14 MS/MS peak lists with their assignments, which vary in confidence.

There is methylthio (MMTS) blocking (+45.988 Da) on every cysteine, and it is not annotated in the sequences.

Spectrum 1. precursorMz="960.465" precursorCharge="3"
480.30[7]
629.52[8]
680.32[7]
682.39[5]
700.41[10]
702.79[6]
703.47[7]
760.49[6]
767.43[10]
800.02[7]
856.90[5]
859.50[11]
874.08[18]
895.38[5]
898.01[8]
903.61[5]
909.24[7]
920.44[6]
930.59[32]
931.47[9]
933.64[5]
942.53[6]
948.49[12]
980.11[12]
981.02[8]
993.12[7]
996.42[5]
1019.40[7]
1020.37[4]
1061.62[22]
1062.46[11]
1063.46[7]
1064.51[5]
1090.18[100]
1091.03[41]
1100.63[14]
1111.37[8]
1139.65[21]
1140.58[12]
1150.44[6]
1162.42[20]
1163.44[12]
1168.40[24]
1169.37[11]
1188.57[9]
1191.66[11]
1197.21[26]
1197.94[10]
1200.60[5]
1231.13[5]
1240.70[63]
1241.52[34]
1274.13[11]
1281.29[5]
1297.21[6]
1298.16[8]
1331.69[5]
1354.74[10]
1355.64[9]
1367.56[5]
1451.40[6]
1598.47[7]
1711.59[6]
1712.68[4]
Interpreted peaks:
* 703.47 = y5
* 629.52 = y10 2+
* 702.79 = y11 2+
* 760.49 = y12 2+
* 874.08 = y14 2+
* 930.59 = y15 2+
* 980.11 = y16 2+
* 1061.62 = y17 2+
* 1090.18 = y18 2+
* 1139.65 = y19 2+
* 1197.21 = y20 2+
* 1240.70 = y21 2+
* 1297.21 = y22 2+
* 1354.74 = y23 2+
* 903.61 = y23 3+
* 700.41 = b7
* 920.44 = b9
* 1019.40 = b10
* 680.32 = b13 2+
* 682.39 = b7-H2O
* 1020.37 = b10 isotope
Candidate peptides:
1. GLDISDVGYVINLDFPNDVEDYIHR at M+1 | very strong, 99%
PTMs: none
Calculated monoisotopic mass: 2877.3821 Da
Explained intensity: 48%
Species: Bemisia tabaci

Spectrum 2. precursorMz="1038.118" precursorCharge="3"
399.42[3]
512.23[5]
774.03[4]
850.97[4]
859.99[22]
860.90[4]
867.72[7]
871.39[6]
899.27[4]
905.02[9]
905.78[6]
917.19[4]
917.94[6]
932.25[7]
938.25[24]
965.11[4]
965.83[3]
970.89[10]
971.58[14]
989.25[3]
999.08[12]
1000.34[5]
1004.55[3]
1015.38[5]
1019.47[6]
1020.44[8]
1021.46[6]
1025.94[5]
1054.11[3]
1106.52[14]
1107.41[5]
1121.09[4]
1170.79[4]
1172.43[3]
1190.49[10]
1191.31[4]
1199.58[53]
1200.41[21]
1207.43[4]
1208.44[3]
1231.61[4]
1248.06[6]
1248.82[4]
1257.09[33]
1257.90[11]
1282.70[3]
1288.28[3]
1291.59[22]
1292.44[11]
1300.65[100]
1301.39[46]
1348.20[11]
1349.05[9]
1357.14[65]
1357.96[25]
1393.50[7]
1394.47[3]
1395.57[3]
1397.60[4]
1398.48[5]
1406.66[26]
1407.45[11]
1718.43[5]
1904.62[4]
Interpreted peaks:
* 871.39 = y8
* 1207.43 = y11
* 774.03 = y14 2+
* 859.99 = y16 2+
* 999.08 = y18 2+
* 1106.52 = y20 2+
* 1199.58 = y22 2+
* 1257.09 = y23 2+
* 1300.65 = y24 2+
* 1357.14 = y25 2+
* 905.02 = y25 3+
* 1406.66 = y26 2+
* 938.25 = y26 3+
* 971.58 = y27 3+
* 399.42 = b4
* 512.23 = b5
* 1393.50 = b13
* 1904.62 = b18
* 1121.09 = b21 2+
* 850.97 = y16-H2O 2+
* 1248.06 = y23-H2O 2+
* 1291.59 = y24-H2O 2+
* 1348.20 = y25-H2O 2+
* 1397.60 = y26-H2O 2+
* 1190.49 = y11-NH3 or y22-H2O 2+
* 1208.44 = y11 isotope
* 1394.47 = b13 isotope
Candidate peptides:
1. AEVVLSDGENTYN[Deamidated]GDHSDAHQSTFSQSSK at M+1 | moderate, 70%
2. AEVVLSDGEN[Deamidated]TYNGDHSDAHQSTFSQSSK at M+1 | very weak, 15%
Species: Bemisia tabaci

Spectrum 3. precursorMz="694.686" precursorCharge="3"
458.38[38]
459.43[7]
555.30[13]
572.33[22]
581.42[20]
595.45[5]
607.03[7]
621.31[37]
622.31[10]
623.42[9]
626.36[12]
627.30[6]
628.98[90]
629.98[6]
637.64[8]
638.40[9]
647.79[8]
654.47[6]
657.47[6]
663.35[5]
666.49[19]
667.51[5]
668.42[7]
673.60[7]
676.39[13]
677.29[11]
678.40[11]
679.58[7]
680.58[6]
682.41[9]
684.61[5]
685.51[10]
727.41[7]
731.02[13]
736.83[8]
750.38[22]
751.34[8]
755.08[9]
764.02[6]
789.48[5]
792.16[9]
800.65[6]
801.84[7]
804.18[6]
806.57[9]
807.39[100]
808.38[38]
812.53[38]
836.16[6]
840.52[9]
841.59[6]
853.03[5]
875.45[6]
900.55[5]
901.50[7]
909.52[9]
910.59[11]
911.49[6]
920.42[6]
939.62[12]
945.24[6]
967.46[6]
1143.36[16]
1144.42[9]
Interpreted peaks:
* 458.38 = y4
* 621.31 = y5
* 750.38 = y6
* 807.39 = y7
* 920.42 = y8
* 764.02 = y14 2+
* 555.30 = b5
* 626.36 = b6
* 727.41 = b7
* 840.52 = b8
* 581.42 = b11 2+
* 666.49 = b13 2+
* 731.02 = b14 2+
* 812.53 = b15 2+
* 789.48 = y7-H2O
* 572.33 = b11-H2O 2+
* 628.98 = b12-H2O 2+
* 459.43 = y4 isotope
* 622.31 = y5 isotope
* 627.30 = b6 isotope
* 751.34 = y6 isotope
* 808.38 = y7 isotope
Candidate peptides:
1. IAEQIATLCATLGEYPSVR at M+1 | very strong, 99%
PTMs: only the fixed ones
Calculated monoisotopic mass: 2080.0333 Da
Explained intensity: 62%
Species: Bemisia tabaci

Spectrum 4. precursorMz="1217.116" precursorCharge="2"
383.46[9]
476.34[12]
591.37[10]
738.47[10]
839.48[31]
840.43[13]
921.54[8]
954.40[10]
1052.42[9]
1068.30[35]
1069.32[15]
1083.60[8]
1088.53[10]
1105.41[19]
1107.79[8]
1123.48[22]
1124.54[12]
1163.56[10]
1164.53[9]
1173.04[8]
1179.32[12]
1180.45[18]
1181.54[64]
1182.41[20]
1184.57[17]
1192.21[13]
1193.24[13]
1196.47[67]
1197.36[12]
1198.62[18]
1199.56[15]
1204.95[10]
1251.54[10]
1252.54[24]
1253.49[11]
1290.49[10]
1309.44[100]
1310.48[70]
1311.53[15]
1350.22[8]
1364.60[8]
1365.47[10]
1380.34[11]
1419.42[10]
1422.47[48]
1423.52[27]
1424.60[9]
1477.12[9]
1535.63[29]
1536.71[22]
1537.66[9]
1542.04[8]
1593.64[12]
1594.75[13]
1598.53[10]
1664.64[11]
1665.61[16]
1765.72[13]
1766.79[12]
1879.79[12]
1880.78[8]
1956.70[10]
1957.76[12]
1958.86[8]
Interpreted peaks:
* 839.48 = y7
* 954.40 = y8
* 1068.30 = y9
* 1181.54 = y10
* 1252.54 = y11
* 1309.44 = y12
* 1422.47 = y13
* 1535.63 = y14
* 1664.64 = y15
* 1765.72 = y16
* 1879.79 = y17
* 1123.48 = b11
* 1180.45 = b12
* 1251.54 = b13
* 1364.60 = b14
* 1593.64 = b16
* 1956.70 = b19
* 1105.41 = b11-H2O
* 840.43 = y7 isotope
* 1069.32 = y9 isotope
* 1124.54 = b11 isotope
* 1182.41 = y10 isotope
* 1253.49 = y11 isotope
* 1310.48 = y12 isotope
* 1423.52 = y13 isotope
* 1536.71 = y14 isotope
* 1594.75 = b16 isotope
* 1766.79 = y16 isotope
* 1880.78 = y17 isotope
* 1957.76 = b19 isotope
Candidate peptides:
1. APVN[Deamidated]GLNTELLGALNDTFDSLEK at M+1 | moderate, 75%
2. APVNGLN[Deamidated]TELLGALNDTFDSLEK at M+1 | very weak, 10%
Species: Bemisia tabaci

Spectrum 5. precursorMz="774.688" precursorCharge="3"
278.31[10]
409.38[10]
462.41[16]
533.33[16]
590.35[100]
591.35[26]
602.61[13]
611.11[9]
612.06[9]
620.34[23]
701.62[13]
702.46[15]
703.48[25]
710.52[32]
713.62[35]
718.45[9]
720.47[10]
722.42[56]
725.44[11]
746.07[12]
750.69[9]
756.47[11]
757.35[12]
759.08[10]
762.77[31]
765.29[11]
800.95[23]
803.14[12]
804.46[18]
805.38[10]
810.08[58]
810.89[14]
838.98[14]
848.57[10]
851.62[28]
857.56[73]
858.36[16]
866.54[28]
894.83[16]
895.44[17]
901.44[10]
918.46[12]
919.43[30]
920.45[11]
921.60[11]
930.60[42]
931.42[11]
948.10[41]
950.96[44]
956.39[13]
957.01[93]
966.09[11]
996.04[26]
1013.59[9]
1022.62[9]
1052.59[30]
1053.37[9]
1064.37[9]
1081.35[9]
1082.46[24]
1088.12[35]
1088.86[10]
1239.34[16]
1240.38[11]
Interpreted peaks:
* 462.41 = y4
* 533.33 = y5
* 590.35 = y6
* 703.48 = y7
* 804.46 = y8
* 919.43 = y9
* 1082.46 = y10
* 702.46 = y13 2+
* 746.07 = y14 2+
* 803.14 = y15 2+
* 851.62 = y16 2+
* 957.01 = y18 2+
* 1022.62 = y19 2+
* 918.46 = b8
* 810.08 = b14 2+
* 866.54 = b15 2+
* 894.83 = b16 2+
* 930.60 = b17 2+
* 996.04 = b18 2+
* 1052.59 = b19 2+
* 1088.12 = b20 2+
* 948.10 = y18-H2O 2+
* 800.95 = b14-H2O 2+
* 857.56 = b15-H2O 2+
* 620.34 = b5 or b11 2+
* 901.44 = b8-NH3 or y9-H2O
* 591.35 = y6 isotope
* 805.38 = y8 isotope
* 920.45 = y9 isotope
Candidate peptides:
1. YNMPNPNSYSAYDTLGAMLAK at M+1 | very strong, 99%
PTMs: none
Calculated monoisotopic mass: 2320.0504 Da
Explained intensity: 62%
Species: Bemisia tabaci

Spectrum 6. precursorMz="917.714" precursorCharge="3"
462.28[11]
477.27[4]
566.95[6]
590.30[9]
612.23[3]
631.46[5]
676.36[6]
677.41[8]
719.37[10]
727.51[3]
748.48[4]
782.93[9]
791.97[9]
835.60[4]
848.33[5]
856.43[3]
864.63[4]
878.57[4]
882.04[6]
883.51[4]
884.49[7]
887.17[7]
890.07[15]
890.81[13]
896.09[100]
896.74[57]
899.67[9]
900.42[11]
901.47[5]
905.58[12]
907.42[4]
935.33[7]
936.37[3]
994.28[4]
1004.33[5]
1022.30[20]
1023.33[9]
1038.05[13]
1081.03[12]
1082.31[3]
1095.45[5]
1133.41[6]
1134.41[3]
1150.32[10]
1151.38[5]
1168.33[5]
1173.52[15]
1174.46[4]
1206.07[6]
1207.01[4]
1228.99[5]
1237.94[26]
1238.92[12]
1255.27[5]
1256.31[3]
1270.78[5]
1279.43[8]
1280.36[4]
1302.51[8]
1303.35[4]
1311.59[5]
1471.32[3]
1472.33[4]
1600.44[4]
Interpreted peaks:
* 462.28 = y4
* 590.30 = y5
* 719.37 = y6
* 848.33 = y7
* 935.33 = y8
* 1022.30 = y9
* 1150.32 = y10
* 1279.43 = y11
* 748.48 = y13 2+
* 1038.05 = y20 2+
* 1095.45 = y21 2+
* 907.42 = b9
* 994.28 = b10
* 1168.33 = b12
* 1255.27 = b13
* 1471.32 = b15
* 1600.44 = b16
* 864.63 = b17 2+
* 1081.03 = b21 2+
* 1237.94 = b24 2+
* 1004.33 = y9-H2O
* 1133.41 = y10-NH3
* 890.07 = b9-NH3
* 791.97 = y14 2+ or b16-H2O 2+
* 899.67 = b18-NH3 2+ or b18-H2O 2+
* 1173.52 = b23 2+ or y22 2+
* 1302.51 = b25 2+ or y25 2+
* 936.37 = y8 isotope
* 1023.33 = y9 isotope
* 1134.41 = y10-NH3 isotope
* 1256.31 = b13 isotope
* 1280.36 = y11 isotope
Candidate peptides:
1. M[Oxidation]AADRDGSSSSSSSEEQSSEEKGEEK at M+1 | very strong, 99%
PTMs: oxidation on M1
Calculated monoisotopic mass: 2749.1104 Da
Explained intensity: 44%

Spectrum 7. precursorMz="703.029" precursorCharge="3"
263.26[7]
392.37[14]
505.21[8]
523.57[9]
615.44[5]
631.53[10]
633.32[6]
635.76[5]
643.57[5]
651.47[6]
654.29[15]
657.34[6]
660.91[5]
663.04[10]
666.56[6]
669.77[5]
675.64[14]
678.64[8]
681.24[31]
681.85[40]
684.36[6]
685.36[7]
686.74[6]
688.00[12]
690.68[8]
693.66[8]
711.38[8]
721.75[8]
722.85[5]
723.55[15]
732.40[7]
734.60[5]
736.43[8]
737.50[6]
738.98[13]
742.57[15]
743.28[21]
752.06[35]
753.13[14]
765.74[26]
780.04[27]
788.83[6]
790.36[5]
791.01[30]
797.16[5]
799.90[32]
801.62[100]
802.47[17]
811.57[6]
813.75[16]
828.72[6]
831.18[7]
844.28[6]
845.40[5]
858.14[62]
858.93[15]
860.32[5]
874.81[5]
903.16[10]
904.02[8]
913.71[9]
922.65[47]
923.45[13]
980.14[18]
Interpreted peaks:
* 633.32 = y6
* 752.06 = y13 2+
* 801.62 = y14 2+
* 858.14 = y15 2+
* 922.65 = y16 2+
* 980.14 = y17 2+
* 263.26 = b2
* 505.21 = b4
* 913.71 = y16-H2O 2+
* 631.53 = y11 2+ or b10 2+
* 688.00 = y12 2+ or b11 2+
Candidate peptides:
1. M[Oxidation]DEIVQLWETLVAATDKK at M+1 | strong, 90%
PTMs: oxidation on M1
Calculated monoisotopic mass: 2105.0715 Da
Explained intensity: 35%
Species: Bemisia tabaci

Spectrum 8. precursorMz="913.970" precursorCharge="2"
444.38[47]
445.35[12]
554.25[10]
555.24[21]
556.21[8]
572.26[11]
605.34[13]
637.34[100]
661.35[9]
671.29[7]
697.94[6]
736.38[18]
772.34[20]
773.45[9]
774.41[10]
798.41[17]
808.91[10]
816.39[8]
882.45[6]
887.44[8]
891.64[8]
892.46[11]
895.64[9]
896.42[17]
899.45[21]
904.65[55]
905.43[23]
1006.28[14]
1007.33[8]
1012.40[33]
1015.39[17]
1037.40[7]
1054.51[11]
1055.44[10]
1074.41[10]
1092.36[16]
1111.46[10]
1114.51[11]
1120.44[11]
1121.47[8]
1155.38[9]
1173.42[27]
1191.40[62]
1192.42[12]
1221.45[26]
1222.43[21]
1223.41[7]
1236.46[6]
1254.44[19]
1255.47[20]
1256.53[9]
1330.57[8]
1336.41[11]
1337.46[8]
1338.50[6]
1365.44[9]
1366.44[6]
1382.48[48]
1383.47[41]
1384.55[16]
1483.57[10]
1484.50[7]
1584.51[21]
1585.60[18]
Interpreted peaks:
* 444.38 = y4
* 572.26 = y5
* 671.29 = y6
* 772.34 = y7
* 1006.28 = y9
* 1120.44 = y10
* 1221.45 = y11
* 1336.41 = y12
* 1483.57 = y13
* 1584.51 = y14
* 605.34 = b5
* 1054.51 = b9
* 1155.38 = b10
* 1254.44 = b11
* 1382.48 = b12
* 1037.40 = b9-NH3
* 1236.46 = b11-H2O
* 1365.44 = b12-NH3
* 904.65 = precursor-H2O 2+
* 445.35 = y4 isotope
* 773.45 = y7 isotope
* 1007.33 = y9 isotope
* 1121.47 = y10 isotope
* 1222.43 = y11 isotope
* 1337.46 = y12 isotope
* 1366.44 = b12-NH3 isotope
* 1383.47 = b12 isotope
* 1484.50 = y13 isotope
* 1585.60 = y14 isotope
Candidate peptides:
1. KITFDTNSFTVQPAEK at M+1 | very strong, 98%
PTMs: none
Calculated monoisotopic mass: 1824.9258 Da
Explained intensity: 45%

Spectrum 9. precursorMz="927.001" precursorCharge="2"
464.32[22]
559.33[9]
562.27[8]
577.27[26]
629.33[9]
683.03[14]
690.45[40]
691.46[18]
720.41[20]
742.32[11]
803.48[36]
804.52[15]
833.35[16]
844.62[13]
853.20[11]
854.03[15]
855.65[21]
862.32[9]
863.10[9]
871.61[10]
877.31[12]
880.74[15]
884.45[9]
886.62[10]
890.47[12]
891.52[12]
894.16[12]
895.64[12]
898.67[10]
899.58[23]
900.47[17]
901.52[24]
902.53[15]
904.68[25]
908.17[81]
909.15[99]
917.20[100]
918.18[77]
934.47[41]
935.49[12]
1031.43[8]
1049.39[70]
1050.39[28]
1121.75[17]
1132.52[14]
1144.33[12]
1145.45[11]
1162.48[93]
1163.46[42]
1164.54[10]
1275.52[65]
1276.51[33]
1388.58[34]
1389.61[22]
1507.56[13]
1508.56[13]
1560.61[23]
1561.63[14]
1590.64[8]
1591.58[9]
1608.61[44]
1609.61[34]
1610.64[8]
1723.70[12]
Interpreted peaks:
* 720.41 = y6
* 833.35 = y7
* 934.47 = y8
* 1049.39 = y9
* 1162.48 = y10
* 1275.52 = y11
* 1388.58 = y12
* 1560.61 = y14
* 1723.70 = y15
* 862.32 = y15 2+
* 464.32 = b4
* 577.27 = b5
* 690.45 = b6
* 803.48 = b7
* 1132.52 = b10
* 1507.56 = b13
* 1608.61 = b14
* 1031.43 = y9-H2O
* 559.33 = b5-H2O
* 1590.64 = b14-H2O
* 1591.58 = b14-NH3
* 917.20 = precursor-H2O 2+
* 691.46 = b6 isotope
* 804.52 = b7 isotope
* 935.49 = y8 isotope
* 1050.39 = y9 isotope
* 1163.46 = y10 isotope
* 1276.51 = y11 isotope
* 1389.61 = y12 isotope
* 1508.56 = b13 isotope
* 1561.63 = y14 isotope
* 1609.61 = b14 isotope
Candidate peptides:
1. KYGDIIIDTLNNFTPK at M+1 | very strong, 99%
PTMs: none
Calculated monoisotopic mass: 1850.9778 Da
Explained intensity: 59%
Species: Bemisia tabaci

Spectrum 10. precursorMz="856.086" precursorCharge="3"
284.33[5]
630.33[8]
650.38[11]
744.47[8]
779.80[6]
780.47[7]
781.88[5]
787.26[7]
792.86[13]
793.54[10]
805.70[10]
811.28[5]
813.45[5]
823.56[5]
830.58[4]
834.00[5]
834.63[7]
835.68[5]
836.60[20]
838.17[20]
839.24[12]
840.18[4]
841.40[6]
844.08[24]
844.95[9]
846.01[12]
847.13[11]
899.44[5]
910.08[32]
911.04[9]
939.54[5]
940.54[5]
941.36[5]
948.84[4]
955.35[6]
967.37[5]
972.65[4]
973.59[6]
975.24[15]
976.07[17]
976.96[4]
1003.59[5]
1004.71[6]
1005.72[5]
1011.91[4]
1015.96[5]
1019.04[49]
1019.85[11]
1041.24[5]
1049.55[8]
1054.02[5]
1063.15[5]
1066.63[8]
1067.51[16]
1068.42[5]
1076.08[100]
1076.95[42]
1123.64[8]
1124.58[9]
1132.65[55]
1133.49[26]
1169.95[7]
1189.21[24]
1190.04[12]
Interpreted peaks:
* 650.38 = y6
* 813.45 = y7
* 630.33 = y11 2+
* 744.47 = y13 2+
* 779.80 = y14 2+
* 836.60 = y15 2+
* 910.08 = y16 2+
* 975.24 = y17 2+
* 1019.04 = y18 2+
* 1076.08 = y19 2+
* 1132.65 = y20 2+
* 1189.21 = y21 2+
Candidate peptides:
1. STLLNSMFLADIYGPEYPGPSHR at M+1 | very strong, 98%
PTMs: none
Calculated monoisotopic mass: 2564.2370 Da
Explained intensity: 42%
Species: Bemisia tabaci

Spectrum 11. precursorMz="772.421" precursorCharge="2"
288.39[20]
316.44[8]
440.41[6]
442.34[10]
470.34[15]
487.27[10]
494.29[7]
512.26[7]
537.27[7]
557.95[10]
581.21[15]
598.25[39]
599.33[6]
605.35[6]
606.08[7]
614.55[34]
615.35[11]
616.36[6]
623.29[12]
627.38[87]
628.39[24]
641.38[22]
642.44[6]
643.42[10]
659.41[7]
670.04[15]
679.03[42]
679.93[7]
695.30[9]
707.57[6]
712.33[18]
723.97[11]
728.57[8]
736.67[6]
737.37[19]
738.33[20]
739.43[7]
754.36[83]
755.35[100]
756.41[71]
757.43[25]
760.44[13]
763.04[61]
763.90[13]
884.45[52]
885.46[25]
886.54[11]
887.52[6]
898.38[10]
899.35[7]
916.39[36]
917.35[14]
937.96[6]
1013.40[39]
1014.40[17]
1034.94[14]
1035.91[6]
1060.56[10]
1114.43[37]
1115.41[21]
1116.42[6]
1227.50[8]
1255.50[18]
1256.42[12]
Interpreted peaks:
* 627.38 = y5
* 884.45 = y7
* 1114.43 = y9
* 557.95 = y9 2+
* 614.55 = y10 2+
* 679.03 = y11 2+
* 728.57 = y12 2+
* 659.41 = b6
* 916.39 = b8
* 1255.50 = b11
* 738.33 = y6-H2O
* 605.35 = y10-H2O 2+
* 670.04 = y11-H2O 2+
* 641.38 = b6-H2O
* 898.38 = b8-H2O
* 1013.40 = y8 or b9
* 763.04 = precursor-H2O 2+
* 628.39 = y5 isotope
* 642.44 = b6-H2O isotope
* 885.46 = y7 isotope
* 917.35 = b8 isotope
* 1115.41 = y9 isotope
* 1256.42 = b11 isotope
Candidate peptides:
1. SVELTEKEPLELR at M+1 | very strong, 99%
PTMs: none
Calculated monoisotopic mass: 1541.8301 Da
Explained intensity: 47%
Species: Bemisia tabaci

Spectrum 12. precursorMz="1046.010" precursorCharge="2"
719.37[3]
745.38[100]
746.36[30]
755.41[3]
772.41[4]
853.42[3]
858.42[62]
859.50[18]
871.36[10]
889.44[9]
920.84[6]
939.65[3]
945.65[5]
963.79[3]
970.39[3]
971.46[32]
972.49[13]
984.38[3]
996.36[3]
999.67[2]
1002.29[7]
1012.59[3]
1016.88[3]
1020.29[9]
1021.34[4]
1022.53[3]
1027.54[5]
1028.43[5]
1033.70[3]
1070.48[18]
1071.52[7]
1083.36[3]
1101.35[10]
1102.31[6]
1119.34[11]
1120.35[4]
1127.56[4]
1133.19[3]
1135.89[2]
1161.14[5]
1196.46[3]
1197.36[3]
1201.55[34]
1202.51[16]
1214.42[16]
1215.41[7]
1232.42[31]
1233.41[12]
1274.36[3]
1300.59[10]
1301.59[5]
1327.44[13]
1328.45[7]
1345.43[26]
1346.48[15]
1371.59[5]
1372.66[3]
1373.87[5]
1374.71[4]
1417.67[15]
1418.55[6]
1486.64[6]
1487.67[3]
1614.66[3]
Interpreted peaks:
* 745.38 = y5
* 858.42 = y6
* 971.46 = y7
* 1070.48 = y8
* 1201.55 = y9
* 1300.59 = y10
* 1371.59 = y11
* 1486.64 = y12
* 1614.66 = y14
* 889.44 = b10
* 1020.29 = b11
* 1119.34 = b12
* 1232.42 = b13
* 1345.43 = b14
* 871.36 = b10-H2O
* 1002.29 = b11-H2O
* 1101.35 = b12-H2O
* 1214.42 = b13-H2O
* 1327.44 = b14-H2O
* 746.36 = y5 isotope
* 859.50 = y6 isotope
* 972.49 = y7 isotope
* 1021.34 = b11 isotope
* 1071.52 = y8 isotope
* 1102.31 = b12-H2O isotope
* 1120.35 = b12 isotope
* 1202.51 = y9 isotope
* 1215.41 = b13-H2O isotope
* 1233.41 = b13 isotope
* 1301.59 = y10 isotope
* 1328.45 = b14-H2O isotope
* 1346.48 = b14 isotope
* 1372.66 = y11 isotope
* 1487.67 = y12 isotope
Candidate peptides:
1. SMGEAGADAVMVLLPFYYR at M+1 | very strong, 99%
PTMs: none
Calculated monoisotopic mass: 2089.0013 Da
Explained intensity: 83%
Species: Bemisia tabaci

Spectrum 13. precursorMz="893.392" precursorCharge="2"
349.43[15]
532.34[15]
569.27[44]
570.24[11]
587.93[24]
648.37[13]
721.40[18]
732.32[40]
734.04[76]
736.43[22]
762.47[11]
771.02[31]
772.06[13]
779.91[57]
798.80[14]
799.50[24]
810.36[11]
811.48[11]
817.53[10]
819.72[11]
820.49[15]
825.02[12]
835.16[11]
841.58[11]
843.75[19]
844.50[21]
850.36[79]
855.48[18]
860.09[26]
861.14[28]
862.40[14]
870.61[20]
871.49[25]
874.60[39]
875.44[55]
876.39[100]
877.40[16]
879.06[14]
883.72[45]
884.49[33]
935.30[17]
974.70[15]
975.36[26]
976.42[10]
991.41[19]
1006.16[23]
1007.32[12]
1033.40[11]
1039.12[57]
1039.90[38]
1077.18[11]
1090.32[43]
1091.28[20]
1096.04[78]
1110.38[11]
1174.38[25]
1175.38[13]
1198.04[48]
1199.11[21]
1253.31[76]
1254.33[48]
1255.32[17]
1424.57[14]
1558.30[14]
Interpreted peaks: none
Candidate peptides: no confident match

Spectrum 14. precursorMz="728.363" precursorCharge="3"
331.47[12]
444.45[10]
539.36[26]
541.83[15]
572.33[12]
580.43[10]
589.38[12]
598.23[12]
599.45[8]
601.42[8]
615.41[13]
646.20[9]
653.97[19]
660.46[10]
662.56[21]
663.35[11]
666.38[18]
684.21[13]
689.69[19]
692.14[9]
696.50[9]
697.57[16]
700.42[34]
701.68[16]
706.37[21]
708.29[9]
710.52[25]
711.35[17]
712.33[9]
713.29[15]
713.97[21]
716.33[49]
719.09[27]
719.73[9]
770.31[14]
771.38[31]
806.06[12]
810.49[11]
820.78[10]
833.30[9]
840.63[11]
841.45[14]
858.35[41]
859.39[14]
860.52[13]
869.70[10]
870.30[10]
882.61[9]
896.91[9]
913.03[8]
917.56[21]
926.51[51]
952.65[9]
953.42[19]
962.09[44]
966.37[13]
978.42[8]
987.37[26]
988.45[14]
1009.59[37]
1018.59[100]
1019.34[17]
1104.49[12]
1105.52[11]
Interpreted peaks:
* 572.33 = y5
* 700.42 = y6
* 771.38 = y7
* 858.35 = y8
* 987.37 = y9
* 601.42 = y11 2+
* 598.23 = b10 2+
* 706.37 = b12 2+
* 806.06 = b14 2+
* 869.70 = b15 2+
* 926.51 = b16 2+
* 962.09 = b17 2+
* 1018.59 = b18 2+
* 646.20 = b5-H2O
* 1009.59 = b18-H2O 2+
* 541.83 = b9 2+ or y10-H2O 2+
* 859.39 = y8 isotope
* 988.45 = y9 isotope
Candidate peptides:
1. QDYKEGEMTLESAQQLAIK at M+1 | very strong, 99%
PTMs: none
Calculated monoisotopic mass: 2181.0623 Da
Explained intensity: 43%
Species: Bemisia tabaci

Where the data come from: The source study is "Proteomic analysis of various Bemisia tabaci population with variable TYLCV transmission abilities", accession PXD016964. Sample source (organism): Bemisia tabaci. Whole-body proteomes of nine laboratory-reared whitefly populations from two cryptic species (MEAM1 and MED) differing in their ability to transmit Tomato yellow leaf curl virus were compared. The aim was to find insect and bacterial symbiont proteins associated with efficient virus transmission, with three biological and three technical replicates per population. Experimental condition: material: whole adult insects; medium: cotton seedlings. Proteins were proteolysed with trypsin. Mass spectrometer used: LTQ Orbitrap Velos. Fragment tolerance: 0.5 m/z.